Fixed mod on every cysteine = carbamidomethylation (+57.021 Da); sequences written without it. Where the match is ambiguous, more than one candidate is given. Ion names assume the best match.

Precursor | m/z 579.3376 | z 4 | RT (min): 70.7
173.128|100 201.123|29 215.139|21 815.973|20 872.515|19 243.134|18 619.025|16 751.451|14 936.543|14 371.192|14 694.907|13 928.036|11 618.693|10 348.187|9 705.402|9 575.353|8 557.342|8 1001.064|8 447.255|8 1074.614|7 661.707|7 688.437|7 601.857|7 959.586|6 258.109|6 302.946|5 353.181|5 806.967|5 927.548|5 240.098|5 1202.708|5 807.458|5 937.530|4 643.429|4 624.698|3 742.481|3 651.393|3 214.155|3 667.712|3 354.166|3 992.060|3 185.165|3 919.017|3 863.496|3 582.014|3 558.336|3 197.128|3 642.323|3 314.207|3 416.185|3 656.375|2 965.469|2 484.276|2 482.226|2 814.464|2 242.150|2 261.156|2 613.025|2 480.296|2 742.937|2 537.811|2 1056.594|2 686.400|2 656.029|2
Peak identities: 261.156 = y2 +NK, 348.187 = y3 +S, 447.255 = y4 +V, 575.353 = y5 +K, 688.437 = y6 +L, 959.586 = y9 +GTI, 480.296 = y9++, 1074.614 = y10 +D, 537.811 = y10++, 1202.708 = y11 +K, 601.857 = y11++, 651.393 = y12++ +V, 694.907 = y13++ +S, 751.451 = y14++ +L, 815.973 = y15++ +E, 872.515 = y16++ +L, 582.014 = y16+++, 936.543 = y17++ +Q, 624.698 = y17+++, 1001.064 = y18++ +E, 667.712 = y18+++, 705.402 = y19+++ +L, 201.123 = b2 +TV, 314.207 = b3 +L, 557.342 = y5-H2O, 1056.594 = y10-H2O, 686.400 = y13-NH3++, 742.937 = y14-NH3++, 806.967 = y15-H2O++, 807.458 = y15-NH3++, 928.036 = y17-NH3++, 992.060 = y18-H2O++, 173.128 = a2, 197.128 = internal TI-H2O, 214.155 = internal QL-CO, 215.139 = internal TI, 240.098 = internal EQ-H2O, 242.150 = internal QL, 243.134 = internal LE, 258.109 = internal EQ, 353.181 = internal LEQ-H2O, 371.192 = internal LEQ, 484.276 = internal LEQL
Interpretation: TVLEQLELSVKDGTILKVSNK
Assignment confidence: 99%
Next best: none
Modifications: none
Theoretical neutral mass: 2313.3155 Da
Intensity explained: 83%
Bonds covered: 16 of 20
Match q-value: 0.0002
Source protein: Histone acetyltransferase KAT6A (KAT6A, Q92794)
Protein's organism: Homo sapiens

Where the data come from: This one is from Homo sapiens. The sample: strain: HEK293; material: cells; extract: FLAG immunoprecipitation. Protein cleavage by trypsin. Measured on Q Exactive HF (HCD).